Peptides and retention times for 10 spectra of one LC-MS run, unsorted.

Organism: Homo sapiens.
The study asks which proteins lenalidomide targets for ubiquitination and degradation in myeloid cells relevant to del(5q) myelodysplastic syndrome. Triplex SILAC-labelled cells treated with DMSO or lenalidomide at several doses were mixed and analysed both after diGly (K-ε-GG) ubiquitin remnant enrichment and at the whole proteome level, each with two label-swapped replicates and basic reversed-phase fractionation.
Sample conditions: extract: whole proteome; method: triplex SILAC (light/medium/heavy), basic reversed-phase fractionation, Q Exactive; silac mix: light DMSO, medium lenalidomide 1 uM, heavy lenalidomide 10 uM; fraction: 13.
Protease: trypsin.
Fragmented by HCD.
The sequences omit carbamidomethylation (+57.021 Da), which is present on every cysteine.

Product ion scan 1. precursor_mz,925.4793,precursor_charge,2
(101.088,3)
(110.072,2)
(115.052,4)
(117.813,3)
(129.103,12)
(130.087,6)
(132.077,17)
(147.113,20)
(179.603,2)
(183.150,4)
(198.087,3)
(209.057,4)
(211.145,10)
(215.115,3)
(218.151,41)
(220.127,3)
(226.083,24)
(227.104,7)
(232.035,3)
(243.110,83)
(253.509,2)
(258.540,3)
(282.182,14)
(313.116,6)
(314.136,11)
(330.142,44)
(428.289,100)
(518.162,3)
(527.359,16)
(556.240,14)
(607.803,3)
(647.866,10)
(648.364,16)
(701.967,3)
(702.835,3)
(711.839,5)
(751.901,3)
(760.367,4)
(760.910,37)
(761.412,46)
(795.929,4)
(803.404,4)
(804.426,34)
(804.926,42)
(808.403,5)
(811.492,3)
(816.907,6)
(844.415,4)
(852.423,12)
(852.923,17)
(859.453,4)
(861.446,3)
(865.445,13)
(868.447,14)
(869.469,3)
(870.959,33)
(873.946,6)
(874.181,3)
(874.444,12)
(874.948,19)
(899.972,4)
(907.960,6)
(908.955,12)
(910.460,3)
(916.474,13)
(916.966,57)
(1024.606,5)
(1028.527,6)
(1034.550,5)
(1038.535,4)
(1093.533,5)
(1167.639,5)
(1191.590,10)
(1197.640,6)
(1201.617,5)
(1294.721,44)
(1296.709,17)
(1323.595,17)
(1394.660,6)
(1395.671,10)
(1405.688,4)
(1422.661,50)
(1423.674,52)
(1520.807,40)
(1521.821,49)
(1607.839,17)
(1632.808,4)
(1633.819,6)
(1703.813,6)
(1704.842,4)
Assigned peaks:
  147.113 y1 +K
  218.151 y2 +A
  428.289 y4 +PL
  527.359 y5 +V
  1294.721 y13
  647.866 y13++
  1520.807 y15 +PE
  760.910 y15++
  1607.839 y16 +S
  804.426 y16++
  868.447 y17++ +Q
  243.110 b2 +NQ
  330.142 b3 +S
  556.240 b5 +PE
  1323.595 b13
  1422.661 b14 +V
  711.839 b14++
  760.367 b15++ +P
  1632.808 b16 +L
  816.907 b16++
  852.423 b17++ +A
  129.103 y1-H2O
  130.087 y1-NH3
  751.901 y15-H2O++
  859.453 y17-H2O++
  226.083 b2-NH3
  313.116 b3-NH3
  702.835 b14-H2O++
  808.403 b16-NH3++
  215.115 a2
  916.474 parent-H2O++
  916.966 parent-NH3++
  183.150 int(PL-CO)
  211.145 int(PL)
  227.104 int(PE)
  282.182 int(PLA)
  314.136 int(SPE)
  761.412 y15++ M+1
  804.926 y16++ M+1
  852.923 b17++ M+1
  1423.674 b14 M+1
  1521.821 y15 M+1
  1633.819 b16 M+1
Candidate: NQSPEPSSGPRGEVPLAK
Confidence: high
Retention time: 30.9 min

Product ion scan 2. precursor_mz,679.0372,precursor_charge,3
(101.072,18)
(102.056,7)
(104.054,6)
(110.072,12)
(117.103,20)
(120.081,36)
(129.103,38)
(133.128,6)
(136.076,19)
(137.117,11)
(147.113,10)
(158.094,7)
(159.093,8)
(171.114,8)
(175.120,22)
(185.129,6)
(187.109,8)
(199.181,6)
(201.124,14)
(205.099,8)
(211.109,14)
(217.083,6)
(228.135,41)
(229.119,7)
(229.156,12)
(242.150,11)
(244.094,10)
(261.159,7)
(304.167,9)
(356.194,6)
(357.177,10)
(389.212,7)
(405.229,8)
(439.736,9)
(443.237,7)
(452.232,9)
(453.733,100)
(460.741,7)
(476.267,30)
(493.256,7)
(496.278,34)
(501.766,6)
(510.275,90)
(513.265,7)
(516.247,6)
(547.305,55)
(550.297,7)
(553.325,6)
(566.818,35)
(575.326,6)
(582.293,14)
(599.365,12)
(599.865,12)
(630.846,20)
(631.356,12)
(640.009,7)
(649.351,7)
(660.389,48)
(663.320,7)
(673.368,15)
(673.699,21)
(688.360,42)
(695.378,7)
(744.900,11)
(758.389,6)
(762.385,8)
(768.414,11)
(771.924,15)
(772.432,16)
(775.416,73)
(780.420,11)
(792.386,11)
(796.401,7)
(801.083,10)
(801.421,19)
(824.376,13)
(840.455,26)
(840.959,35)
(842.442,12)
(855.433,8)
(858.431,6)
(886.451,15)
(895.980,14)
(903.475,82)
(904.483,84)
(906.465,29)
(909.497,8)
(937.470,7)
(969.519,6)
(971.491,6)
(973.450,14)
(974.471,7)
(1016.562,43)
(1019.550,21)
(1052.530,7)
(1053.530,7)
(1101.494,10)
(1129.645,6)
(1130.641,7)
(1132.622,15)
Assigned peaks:
  175.120 y1 +R
  405.229 y3 +MV
  476.267 y4 +A
  547.305 y5 +A
  660.389 y6 +L
  775.416 y7 +D
  903.475 y8 +Q
  1016.562 y9 +I
  1129.645 y10 +I
  771.924 y13++ +RQE
  840.455 y14++ +H
  904.483 y15++ +Q
  228.135 b2 +VQ
  356.194 b3 +Q
  493.256 b4 +H
  649.351 b5 +R
  389.212 b6++ +Q
  906.465 b7 +E
  453.733 b7++
  1019.550 b8 +I
  510.275 b8++
  1132.622 b9 +I
  566.818 b9++
  630.846 b10++ +Q
  688.360 b11++ +D
  744.900 b12++ +L
  780.420 b13++ +A
  158.094 y1-NH3
  758.389 y7-NH3
  886.451 y8-NH3
  443.237 y8-H2O++
  895.980 y15-NH3++
  211.109 b2-NH3
  501.766 b8-NH3++
  673.368 parent-NH3+++
  185.129 int(LA)
  201.124 int(DL-CO)
  229.119 int(DL)
  242.150 int(IQ)
  244.094 int(QD)
  357.177 int(IQD)
  101.072 imm. Q
  102.056 imm. E
  104.054 imm. M
  110.072 imm. H
  673.699 parent-NH3+++ M+1
  772.432 y13++ M+1
  840.959 y14++ M+1
  1130.641 y10 M+1
Candidate: VQQHRQEIIQDLAAMVR
Confidence: high
Retention time: 65.2 min

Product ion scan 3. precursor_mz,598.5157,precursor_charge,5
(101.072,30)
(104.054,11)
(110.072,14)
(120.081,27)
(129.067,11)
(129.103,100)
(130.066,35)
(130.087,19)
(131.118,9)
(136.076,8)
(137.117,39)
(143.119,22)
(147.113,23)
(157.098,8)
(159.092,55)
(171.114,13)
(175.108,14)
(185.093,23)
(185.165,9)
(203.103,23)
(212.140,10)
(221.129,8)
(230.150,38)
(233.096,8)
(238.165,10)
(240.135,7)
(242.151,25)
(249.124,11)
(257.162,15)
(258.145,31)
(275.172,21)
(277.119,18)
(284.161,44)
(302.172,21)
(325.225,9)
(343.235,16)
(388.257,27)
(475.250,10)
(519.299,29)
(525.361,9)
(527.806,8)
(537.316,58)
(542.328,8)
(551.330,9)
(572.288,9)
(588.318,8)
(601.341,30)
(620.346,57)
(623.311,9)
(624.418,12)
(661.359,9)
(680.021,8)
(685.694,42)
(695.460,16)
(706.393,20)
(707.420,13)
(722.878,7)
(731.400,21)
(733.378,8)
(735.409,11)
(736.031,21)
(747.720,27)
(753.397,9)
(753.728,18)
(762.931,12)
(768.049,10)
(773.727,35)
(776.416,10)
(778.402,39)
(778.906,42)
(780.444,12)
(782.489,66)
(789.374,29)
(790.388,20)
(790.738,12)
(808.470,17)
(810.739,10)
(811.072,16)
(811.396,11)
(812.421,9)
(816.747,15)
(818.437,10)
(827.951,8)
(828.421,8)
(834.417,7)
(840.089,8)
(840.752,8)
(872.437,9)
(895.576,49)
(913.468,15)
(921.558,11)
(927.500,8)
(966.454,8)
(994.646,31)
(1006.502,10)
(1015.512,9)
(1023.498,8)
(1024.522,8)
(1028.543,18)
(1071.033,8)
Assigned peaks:
  147.113 y1 +K
  275.172 y2 +Q
  388.257 y3 +I
  519.299 y4 +M
  620.346 y5 +T
  789.374 y13++
  736.031 y18+++
  773.727 y19+++ +I
  840.089 y21+++ +AQ
  230.150 b2 +TK
  343.235 b3 +I
  542.328 b5 +QA
  527.806 b9++
  601.341 b10++ +F
  685.694 b18+++
  747.720 b19+++ +W
  129.103 y1-H2O
  130.087 y1-NH3
  257.162 y2-H2O
  258.145 y2-NH3
  212.140 b2-H2O
  325.225 b3-H2O
  101.072 imm. Q
  104.054 imm. M
  120.081 imm. F
  159.092 imm. W
Candidate: TKIQAQIDRFPIGDREGEWQTMIQK
Confidence: high
Retention time: 63.1 min

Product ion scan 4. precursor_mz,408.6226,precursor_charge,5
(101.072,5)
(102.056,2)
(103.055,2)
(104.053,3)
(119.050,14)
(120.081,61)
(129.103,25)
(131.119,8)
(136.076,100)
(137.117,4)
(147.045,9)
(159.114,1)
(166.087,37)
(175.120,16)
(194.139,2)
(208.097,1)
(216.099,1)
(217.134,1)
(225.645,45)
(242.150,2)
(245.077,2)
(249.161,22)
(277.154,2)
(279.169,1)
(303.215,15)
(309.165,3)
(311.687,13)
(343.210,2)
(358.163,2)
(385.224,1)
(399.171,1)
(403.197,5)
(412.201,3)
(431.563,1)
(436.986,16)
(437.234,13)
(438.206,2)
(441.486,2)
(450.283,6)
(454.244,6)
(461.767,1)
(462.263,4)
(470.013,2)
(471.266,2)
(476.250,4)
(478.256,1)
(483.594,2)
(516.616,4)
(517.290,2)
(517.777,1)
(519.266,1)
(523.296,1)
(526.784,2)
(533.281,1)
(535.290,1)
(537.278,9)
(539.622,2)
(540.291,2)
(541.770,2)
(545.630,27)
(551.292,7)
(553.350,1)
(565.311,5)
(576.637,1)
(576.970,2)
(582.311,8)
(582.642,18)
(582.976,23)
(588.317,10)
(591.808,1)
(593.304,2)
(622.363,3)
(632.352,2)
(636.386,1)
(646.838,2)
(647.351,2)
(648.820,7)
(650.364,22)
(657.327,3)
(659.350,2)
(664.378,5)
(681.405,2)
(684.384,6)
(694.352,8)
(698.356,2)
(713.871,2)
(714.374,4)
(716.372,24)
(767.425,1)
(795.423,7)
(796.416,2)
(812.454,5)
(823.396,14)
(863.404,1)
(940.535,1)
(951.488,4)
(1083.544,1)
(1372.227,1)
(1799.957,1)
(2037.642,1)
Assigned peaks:
  175.120 y1 +R
  303.215 y2 +K
  450.283 y3 +F
  225.645 y3++
  565.311 y4 +D
  694.352 y5 +E
  823.396 y6 +E
  412.201 y6++
  951.488 y7 +K
  476.250 y7++
  541.770 y8++ +M
  646.838 y10++ +PL
  431.563 y10+++
  483.594 y11+++ +R
  516.616 y12+++ +V
  545.630 y13+++ +S
  588.317 y14+++ +Q
  277.154 b2 +YL
  217.134 y3-NH3++
  403.197 y6-H2O++
  716.372 y11-NH3++
  940.535 b8-NH3
  249.161 a2
  216.099 int(QS)
  242.150 int(LQ)
  245.077 int(ED)
  343.210 int(SVR)
  471.266 int(QSVR)
  101.072 imm. Q
  102.056 imm. E
  104.053 imm. M
  120.081 imm. F
  136.076 imm. Y
Candidate: YLQSVRPLMKEEDFKR
Confidence: high
Retention time: 41.1 min

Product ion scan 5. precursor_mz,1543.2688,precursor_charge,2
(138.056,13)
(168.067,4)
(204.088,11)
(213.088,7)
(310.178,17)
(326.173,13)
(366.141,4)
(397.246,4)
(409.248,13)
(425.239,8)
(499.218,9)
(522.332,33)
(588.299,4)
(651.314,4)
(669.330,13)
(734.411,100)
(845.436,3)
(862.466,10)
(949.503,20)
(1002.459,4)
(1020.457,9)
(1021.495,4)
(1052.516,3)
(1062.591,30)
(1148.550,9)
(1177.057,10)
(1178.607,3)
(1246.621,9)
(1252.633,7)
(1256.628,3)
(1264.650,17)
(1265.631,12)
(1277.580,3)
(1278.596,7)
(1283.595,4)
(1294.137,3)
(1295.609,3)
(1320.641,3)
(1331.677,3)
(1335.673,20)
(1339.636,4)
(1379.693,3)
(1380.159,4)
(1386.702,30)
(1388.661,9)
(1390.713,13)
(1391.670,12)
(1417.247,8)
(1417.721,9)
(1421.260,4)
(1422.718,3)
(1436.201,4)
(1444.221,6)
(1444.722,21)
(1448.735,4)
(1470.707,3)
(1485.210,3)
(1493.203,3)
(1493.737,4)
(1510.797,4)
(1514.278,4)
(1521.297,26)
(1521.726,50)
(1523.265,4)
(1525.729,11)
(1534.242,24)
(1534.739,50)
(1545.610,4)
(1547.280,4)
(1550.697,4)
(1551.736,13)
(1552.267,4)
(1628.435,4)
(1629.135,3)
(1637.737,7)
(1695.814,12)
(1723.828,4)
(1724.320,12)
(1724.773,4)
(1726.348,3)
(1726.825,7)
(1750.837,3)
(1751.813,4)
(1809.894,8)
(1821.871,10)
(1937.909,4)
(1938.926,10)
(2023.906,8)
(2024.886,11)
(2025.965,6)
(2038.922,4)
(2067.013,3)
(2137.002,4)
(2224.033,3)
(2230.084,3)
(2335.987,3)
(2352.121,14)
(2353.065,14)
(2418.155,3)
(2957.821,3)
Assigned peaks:
  310.178 y2 +YK
  409.248 y3 +V
  522.332 y4 +L
  734.411 y6 +PD
  862.466 y7 +Q
  949.503 y8 +S
  1062.591 y9 +L
  1264.650 y11 +SD
  1335.673 y12 +A
  1448.735 y13 +L
  1695.814 y15 +CS
  1265.631 y22++
  1294.137 y23++ +G
  1386.702 y25++ +GQ
  1444.221 y26++ +D
  499.218 b5
  669.330 b7 +GL
  1020.457 b10 +STY
  1148.550 b11 +K
  1277.580 b12 +E
  1550.697 b14 +LC
  1637.737 b15 +S
  1750.837 b16 +L
  1821.871 b17 +A
  2023.906 b19 +SD
  2137.002 b20 +L
  2224.033 b21 +S
  2352.121 b22 +Q
  1388.661 b26++
  845.436 y7-NH3
  1246.621 y11-H2O
  1256.628 y22-H2O++
  651.314 b7-H2O
  1002.459 b10-H2O
  1379.693 b26-H2O++
  1380.159 b26-NH3++
  1534.242 parent-H2O++
  1534.739 parent-NH3++
  213.088 int(PD)
  326.173 int(PDL)
  425.239 int(PDLV)
  588.299 int(PDLVY)
Candidate: TPDGQGLSTYKELCSLASDLSQPDLVYK
Confidence: high
Retention time: 90.8 min

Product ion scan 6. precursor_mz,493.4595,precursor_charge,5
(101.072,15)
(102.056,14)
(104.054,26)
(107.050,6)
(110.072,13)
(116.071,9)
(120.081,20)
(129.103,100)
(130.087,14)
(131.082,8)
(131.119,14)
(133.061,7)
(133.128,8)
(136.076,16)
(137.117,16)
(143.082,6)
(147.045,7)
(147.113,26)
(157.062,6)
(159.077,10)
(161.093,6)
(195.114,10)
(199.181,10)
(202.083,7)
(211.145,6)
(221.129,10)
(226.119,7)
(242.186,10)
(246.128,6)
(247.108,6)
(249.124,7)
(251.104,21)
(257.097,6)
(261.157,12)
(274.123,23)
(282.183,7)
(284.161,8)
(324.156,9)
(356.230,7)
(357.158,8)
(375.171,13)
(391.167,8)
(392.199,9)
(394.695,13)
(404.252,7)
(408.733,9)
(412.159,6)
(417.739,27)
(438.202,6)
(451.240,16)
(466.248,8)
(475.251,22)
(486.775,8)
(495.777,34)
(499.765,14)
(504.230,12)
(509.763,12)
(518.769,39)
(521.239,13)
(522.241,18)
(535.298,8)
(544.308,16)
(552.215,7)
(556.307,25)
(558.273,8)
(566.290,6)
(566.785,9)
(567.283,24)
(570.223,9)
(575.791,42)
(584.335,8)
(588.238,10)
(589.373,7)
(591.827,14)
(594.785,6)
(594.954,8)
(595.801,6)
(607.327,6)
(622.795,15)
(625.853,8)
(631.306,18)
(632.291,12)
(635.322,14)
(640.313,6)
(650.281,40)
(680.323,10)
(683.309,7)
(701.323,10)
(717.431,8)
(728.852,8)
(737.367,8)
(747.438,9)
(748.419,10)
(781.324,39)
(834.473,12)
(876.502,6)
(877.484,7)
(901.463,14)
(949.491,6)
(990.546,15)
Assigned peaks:
  147.113 y1 +K
  404.252 y3 +KE
  589.373 y5 +GK
  747.438 y7 +GT
  834.473 y8 +S
  417.739 y8++
  949.491 y9 +D
  475.251 y9++
  518.769 y10++ +S
  575.791 y11++ +N
  640.313 y12++ +E
  737.367 y14++ +PP
  274.123 b2 +LC
  375.171 b3 +T
  522.241 b4 +F
  635.322 b5 +I
  876.502 b7 +LK
  990.546 b8 +N
  495.777 b8++
  544.308 b9++ +P
  129.103 y1-H2O
  130.087 y1-NH3
  408.733 y8-H2O++
  466.248 y9-H2O++
  509.763 y10-H2O++
  566.785 y11-H2O++
  567.283 y11-NH3++
  631.306 y12-H2O++
  680.323 y13-NH3++
  728.852 y14-NH3++
  357.158 b3-H2O
  504.230 b4-H2O
  486.775 b8-H2O++
  535.298 b9-H2O++
  246.128 a2
  607.327 a5
  131.082 int(GT-CO)
  159.077 int(GT)
  195.114 int(PP)
  202.083 int(NS)
  221.129 int(TF-CO)
  242.186 int(LK)
  249.124 int(TF)
  324.156 int(PPE)
  356.230 int(LKN)
  438.202 int(NPPE)
  102.056 imm. E
  120.081 imm. F
Candidate: LCTFILKNPPENSDSGTGKKEK
Confidence: high
Retention time: 36.9 min

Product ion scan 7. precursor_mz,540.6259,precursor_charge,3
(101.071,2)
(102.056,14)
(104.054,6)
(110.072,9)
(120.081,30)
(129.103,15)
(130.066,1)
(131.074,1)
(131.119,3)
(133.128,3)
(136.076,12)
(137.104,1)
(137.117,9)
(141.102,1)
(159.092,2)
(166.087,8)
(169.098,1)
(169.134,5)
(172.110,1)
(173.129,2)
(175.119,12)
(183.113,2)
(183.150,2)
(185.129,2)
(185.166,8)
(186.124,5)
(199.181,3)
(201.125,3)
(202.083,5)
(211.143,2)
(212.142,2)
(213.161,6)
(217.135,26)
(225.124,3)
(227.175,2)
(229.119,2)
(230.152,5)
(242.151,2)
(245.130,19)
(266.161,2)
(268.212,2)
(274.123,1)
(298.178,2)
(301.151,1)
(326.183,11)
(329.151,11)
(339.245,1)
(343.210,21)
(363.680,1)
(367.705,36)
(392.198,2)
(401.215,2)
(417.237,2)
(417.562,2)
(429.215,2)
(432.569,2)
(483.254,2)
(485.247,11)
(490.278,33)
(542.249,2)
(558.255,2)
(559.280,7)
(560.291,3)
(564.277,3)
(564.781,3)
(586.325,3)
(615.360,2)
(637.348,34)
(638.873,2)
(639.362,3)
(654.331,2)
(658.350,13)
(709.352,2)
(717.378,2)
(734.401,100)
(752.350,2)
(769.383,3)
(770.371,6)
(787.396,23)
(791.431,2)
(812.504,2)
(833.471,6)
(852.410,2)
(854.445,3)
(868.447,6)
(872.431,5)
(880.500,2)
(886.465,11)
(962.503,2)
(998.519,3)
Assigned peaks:
  175.119 y1 +R
  343.210 y3 +PA
  172.110 y3++
  490.278 y4 +F
  637.348 y5 +F
  734.401 y6 +P
  367.705 y6++
  833.471 y7 +V
  417.237 y7++
  962.503 y8 +E
  230.152 b2 +TK
  559.280 b5 +QSN
  658.350 b6 +V
  787.396 b7 +E
  886.465 b8 +V
  326.183 y3-NH3
  717.378 y6-NH3
  212.142 b2-H2O
  542.249 b5-NH3
  769.383 b7-H2O
  770.371 b7-NH3
  868.447 b8-H2O
  483.254 b9-H2O++
  141.102 int(PA-CO)
  169.098 int(PA)
  201.125 int(VE-CO)
  202.083 int(SN)
  217.135 int(PF-CO)
  229.119 int(VE)
  245.130 int(PF)
  301.151 int(SNV)
  392.198 int(PFF)
  560.291 int(PFFPA)
  101.071 imm. Q
  102.056 imm. E
  120.081 imm. F
Candidate: TKQSNVEVPFFPAR
Confidence: high
Retention time: 56.6 min

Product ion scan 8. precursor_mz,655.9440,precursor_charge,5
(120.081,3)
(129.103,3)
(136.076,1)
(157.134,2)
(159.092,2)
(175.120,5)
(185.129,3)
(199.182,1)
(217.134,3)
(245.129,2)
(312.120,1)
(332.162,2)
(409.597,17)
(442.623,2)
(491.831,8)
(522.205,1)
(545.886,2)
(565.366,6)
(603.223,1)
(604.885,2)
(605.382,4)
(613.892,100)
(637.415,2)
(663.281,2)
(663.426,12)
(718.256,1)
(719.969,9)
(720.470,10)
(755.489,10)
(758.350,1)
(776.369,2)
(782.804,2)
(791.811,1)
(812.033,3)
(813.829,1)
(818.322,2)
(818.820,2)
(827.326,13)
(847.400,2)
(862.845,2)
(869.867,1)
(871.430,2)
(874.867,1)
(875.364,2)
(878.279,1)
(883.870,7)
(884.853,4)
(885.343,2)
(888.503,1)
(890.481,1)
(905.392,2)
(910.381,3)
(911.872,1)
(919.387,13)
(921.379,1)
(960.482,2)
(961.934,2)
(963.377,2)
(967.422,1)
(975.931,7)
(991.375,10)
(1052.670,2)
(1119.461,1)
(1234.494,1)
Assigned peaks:
  175.120 y1 +R
  491.831 y8++
  565.366 y9++ +F
  613.892 y10++ +P
  409.597 y10+++
  663.426 y11++ +V
  442.623 y11+++
  719.969 y12++ +L
  755.489 y13++ +A
  812.033 y14++ +L
  718.256 b6
  991.375 b8 +CI
  1119.461 b9 +K
  1234.494 b10 +D
  791.811 b13++ +CTS
  827.326 b14++ +A
  883.870 b15++ +L
  919.387 b16++ +A
  975.931 b17++ +L
  637.415 y5-NH3
  604.885 y10-H2O++
  605.382 y10-NH3++
  782.804 b13-H2O++
  818.322 b14-H2O++
  818.820 b14-NH3++
  874.867 b15-H2O++
  875.364 b15-NH3++
  910.381 b16-H2O++
  967.422 b17-NH3++
  963.377 a8
  157.134 int(AL-CO)
  185.129 int(AL)
  217.134 int(PF-CO)
  245.129 int(PF)
  332.162 int(PFS)
  120.081 imm. F
  720.470 y12++ M+1
Candidate: DGNCRDCIKDCTSALALVPFSIKPLLRR
Confidence: high
Retention time: 78.8 min

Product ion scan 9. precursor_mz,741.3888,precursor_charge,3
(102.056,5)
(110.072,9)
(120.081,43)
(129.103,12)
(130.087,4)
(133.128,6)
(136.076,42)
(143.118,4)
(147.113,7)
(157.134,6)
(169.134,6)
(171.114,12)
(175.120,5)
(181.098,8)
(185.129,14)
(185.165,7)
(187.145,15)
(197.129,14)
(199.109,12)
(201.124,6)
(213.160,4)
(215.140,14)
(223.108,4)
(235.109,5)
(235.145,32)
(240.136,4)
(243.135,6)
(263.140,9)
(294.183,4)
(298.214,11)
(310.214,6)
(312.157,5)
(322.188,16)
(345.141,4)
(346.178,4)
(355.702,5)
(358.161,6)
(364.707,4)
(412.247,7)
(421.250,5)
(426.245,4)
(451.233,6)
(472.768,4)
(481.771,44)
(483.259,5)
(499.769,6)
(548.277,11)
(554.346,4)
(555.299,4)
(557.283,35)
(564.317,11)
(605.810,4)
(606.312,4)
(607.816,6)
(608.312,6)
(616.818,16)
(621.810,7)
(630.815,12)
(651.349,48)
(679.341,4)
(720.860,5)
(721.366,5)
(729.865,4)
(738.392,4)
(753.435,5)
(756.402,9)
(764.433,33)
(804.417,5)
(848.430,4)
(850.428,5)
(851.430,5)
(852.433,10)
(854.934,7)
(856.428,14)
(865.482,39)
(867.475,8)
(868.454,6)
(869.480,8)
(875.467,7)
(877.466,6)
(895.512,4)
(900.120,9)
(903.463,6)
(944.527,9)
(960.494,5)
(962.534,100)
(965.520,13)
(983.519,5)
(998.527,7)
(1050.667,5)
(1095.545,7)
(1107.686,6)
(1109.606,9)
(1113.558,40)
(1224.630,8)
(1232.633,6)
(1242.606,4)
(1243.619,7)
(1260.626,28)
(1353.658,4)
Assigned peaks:
  175.120 y1 +R
  322.188 y2 +F
  451.233 y3 +E
  564.317 y4 +L
  651.349 y5 +S
  764.433 y6 +I
  865.482 y7 +T
  962.534 y8 +P
  481.771 y8++
  1109.606 y9 +F
  1224.630 y10 +D
  756.402 b6
  869.480 b7 +L
  998.527 b8 +E
  499.769 b8++
  1113.558 b9 +D
  557.283 b9++
  1260.626 b10 +F
  630.815 b10++
  679.341 b11++ +P
  729.865 b12++ +T
  944.527 y8-H2O
  472.768 y8-H2O++
  240.136 b2-H2O
  738.392 b6-H2O
  426.245 b7-H2O++
  1095.545 b9-H2O
  548.277 b9-H2O++
  1242.606 b10-H2O
  621.810 b10-H2O++
  720.860 b12-H2O++
  877.466 b15-H2O++
  102.056 a1
  1232.633 a10
  171.114 int(PT-CO)
  181.098 int(PT-H2O)
  185.165 int(VL-CO)
  187.145 int(TI-CO)
  197.129 int(TI-H2O)
  199.109 int(PT)
  201.124 int(IS)
  213.160 int(VL)
  215.140 int(TI)
  243.135 int(LE)
  346.178 int(FPT)
  358.161 int(LED)
  120.081 imm. F
  721.366 b12-H2O++ M+1
  1243.619 b10-H2O M+1
Candidate: EKDRQVLEDFPTISLEFR
Confidence: high
Retention time: 75.8 min

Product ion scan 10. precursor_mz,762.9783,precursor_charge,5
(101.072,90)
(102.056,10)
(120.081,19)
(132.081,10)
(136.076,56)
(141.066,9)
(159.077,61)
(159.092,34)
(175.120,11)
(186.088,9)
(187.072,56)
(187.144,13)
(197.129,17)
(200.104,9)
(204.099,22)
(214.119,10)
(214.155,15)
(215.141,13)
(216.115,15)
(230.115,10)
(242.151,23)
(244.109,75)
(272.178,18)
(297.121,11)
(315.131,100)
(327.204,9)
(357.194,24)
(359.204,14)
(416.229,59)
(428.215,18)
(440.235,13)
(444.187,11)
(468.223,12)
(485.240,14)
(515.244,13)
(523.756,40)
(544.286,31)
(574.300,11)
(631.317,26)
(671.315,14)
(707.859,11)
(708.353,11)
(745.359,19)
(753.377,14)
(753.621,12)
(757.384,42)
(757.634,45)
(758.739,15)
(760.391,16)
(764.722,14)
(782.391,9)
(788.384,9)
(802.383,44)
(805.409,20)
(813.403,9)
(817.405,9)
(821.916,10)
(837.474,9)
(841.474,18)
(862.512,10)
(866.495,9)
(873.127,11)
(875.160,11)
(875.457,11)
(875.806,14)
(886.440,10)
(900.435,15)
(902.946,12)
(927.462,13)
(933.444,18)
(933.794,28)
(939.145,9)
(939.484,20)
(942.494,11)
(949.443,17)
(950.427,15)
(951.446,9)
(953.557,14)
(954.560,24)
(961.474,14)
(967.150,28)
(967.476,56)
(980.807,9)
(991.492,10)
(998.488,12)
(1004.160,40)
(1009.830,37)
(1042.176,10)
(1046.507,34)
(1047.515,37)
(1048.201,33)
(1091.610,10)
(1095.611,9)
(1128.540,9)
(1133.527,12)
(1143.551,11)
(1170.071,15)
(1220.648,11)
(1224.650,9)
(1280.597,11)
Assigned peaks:
  175.120 y1 +R
  359.204 y3 +PS
  416.229 y4 +G
  544.286 y5 +Q
  631.317 y6 +S
  745.359 y7 +N
  802.383 y8 +G
  949.443 y9 +F
  1046.507 y10 +P
  523.756 y10++
  1133.527 y11 +S
  1280.597 y12 +F
  900.435 y24+++
  933.444 y25+++ +V
  967.150 y26+++ +T
  1009.830 y27+++ +Q
  1047.515 y28+++ +I
  1128.540 y30+++ +GW
  187.072 b2 +DA
  315.131 b3 +Q
  428.215 b4 +I
  485.240 b5 +G
  671.315 b6 +W
  782.391 b20+++
  200.104 y4-NH3++
  515.244 y10-NH3++
  951.446 y18-H2O++
  297.121 b3-H2O
  159.077 a2
  186.088 int(QG)
  197.129 int(VP)
  214.155 int(QI-CO)
  216.115 int(GW-CO)
  230.115 int(QT)
  242.151 int(QI)
  244.109 int(GW)
  357.194 int(IGW)
  101.072 imm. Q
  102.056 imm. E
  120.081 imm. F
  159.092 imm. W
  967.476 y26+++ M+1
Candidate: DAQIGWIQTVEDLHERVPEKADFSPFGNSQGPSR
Confidence: high
Retention time: 82.7 min